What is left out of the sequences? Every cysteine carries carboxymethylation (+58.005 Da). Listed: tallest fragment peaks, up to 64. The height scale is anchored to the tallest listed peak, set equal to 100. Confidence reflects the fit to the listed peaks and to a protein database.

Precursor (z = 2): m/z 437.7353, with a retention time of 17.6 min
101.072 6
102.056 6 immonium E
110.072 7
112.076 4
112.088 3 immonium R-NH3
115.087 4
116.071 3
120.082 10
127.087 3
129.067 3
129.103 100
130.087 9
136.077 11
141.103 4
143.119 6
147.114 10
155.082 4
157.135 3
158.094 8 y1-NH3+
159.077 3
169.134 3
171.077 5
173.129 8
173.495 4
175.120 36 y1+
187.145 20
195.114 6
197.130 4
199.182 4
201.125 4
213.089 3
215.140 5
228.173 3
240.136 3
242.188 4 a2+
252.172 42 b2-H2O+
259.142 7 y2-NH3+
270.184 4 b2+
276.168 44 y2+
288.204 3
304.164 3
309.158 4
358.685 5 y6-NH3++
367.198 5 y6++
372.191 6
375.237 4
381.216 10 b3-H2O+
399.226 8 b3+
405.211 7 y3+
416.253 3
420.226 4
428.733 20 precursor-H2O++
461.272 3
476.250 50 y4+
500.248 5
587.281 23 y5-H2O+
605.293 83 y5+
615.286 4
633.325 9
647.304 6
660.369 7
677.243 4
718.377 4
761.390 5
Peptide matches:
* [Formyl]-LKEAETR (confidence 90%)
Mods: formylation on the N-terminus; Chemical formula: C36H63N11O14; Calculated monoisotopic mass: 873.4556 Da; Precursor mass error: +0.5 ppm; Intensity explained: 52%; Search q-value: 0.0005

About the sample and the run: The sample was obtained from Sus scrofa. Recorded for this sample: material: vocal fold; treatment: decellularized. Digestion enzyme: trypsin. Run on Orbitrap Fusion.